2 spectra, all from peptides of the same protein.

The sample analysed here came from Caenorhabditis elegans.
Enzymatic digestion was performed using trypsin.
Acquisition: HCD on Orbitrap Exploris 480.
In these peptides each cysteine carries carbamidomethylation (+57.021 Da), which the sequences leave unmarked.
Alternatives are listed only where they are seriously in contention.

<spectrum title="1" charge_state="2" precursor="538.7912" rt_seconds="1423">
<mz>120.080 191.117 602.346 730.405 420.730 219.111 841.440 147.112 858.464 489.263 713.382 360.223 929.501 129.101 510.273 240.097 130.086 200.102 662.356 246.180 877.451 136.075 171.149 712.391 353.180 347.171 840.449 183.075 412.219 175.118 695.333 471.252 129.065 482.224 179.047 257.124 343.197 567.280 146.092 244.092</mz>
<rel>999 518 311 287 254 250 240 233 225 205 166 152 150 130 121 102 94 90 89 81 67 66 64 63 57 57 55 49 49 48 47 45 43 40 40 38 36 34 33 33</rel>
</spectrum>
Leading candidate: FAQQLENVK
Confidence in the match: 99%
Peaks accounted for:
mz,ion
120.080,immonium F
129.101,y1-H2O
130.086,y1-NH3
147.112,y1
191.117,a2
200.102,internal AQ
219.111,b2
244.092,internal EN
246.180,y2
257.124,internal QQ
343.197,y3-NH3
347.171,b3
360.223,y3
420.730,y7-H2O²⁺
471.252,y4-H2O
489.263,y4
602.346,y5
712.391,y6-H2O
713.382,y6-NH3
730.405,y6
840.449,y7-H2O
841.440,y7-NH3
858.464,y7
929.501,y8

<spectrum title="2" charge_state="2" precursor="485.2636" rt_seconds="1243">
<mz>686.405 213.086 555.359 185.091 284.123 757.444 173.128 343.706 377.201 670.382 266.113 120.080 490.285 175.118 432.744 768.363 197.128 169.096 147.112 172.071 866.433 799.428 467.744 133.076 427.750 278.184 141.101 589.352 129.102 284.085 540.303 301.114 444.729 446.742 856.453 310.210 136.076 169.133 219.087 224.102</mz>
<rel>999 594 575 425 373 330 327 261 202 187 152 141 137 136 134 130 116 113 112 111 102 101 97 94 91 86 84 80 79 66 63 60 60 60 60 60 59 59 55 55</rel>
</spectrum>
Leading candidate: DPAPVITEK
Confidence in the match: 90%
Peaks accounted for:
mz,ion
129.102,y1-H2O
141.101,internal PA-CO
147.112,y1
169.096,internal PA
169.133,internal PV-CO
185.091,a2
197.128,internal PV
213.086,b2
266.113,b3-H2O
284.123,b3
310.210,internal PVI
343.706,y6²⁺
377.201,y3
427.750,y8²⁺
490.285,y4
540.303,internal PVITE
589.352,y5
686.405,y6
757.444,y7

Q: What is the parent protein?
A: Unconventional prefoldin RPB5 interactor (uri-1, Q966M4).

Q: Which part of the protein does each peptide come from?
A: FAQQLENVK (348-356), DPAPVITEK (426-434).

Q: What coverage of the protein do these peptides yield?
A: Sequence coverage: 18/446 residues, 4%.